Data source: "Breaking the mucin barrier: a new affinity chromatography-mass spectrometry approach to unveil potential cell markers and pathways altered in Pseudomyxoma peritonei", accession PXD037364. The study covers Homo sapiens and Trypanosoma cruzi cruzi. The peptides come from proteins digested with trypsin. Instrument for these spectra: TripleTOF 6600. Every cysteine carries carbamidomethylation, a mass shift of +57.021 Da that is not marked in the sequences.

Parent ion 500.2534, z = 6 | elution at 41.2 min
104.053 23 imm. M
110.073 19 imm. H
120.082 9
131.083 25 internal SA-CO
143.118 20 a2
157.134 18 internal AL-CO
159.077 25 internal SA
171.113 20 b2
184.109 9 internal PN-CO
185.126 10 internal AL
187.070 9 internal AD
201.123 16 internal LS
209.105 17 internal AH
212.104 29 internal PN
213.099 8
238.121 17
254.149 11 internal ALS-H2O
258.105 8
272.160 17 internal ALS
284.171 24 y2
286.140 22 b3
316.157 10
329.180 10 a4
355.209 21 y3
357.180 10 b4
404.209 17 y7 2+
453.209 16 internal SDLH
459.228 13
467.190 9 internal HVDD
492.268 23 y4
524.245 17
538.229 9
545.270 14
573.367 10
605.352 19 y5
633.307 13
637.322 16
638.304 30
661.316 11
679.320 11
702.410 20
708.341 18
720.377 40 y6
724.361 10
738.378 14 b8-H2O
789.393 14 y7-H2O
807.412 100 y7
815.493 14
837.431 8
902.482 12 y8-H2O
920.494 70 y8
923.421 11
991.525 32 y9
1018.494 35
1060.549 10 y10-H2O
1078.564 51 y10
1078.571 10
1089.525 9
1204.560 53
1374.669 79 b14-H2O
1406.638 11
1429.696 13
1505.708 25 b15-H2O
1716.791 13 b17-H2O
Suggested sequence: VADALTNAVAHVDDMPNALSALSDLHAHK
Confidence in the match: fairly high
Alternatives: none close
Theoretical neutral mass: 2995.4822 Da
Mass error: -1.8 ppm
Intensity explained: 69%
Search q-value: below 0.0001
Species: Homo sapiens
Observed mass: 2995.477 Da
Stretches of unproven order: V1-A2, L5-L19, H28-K29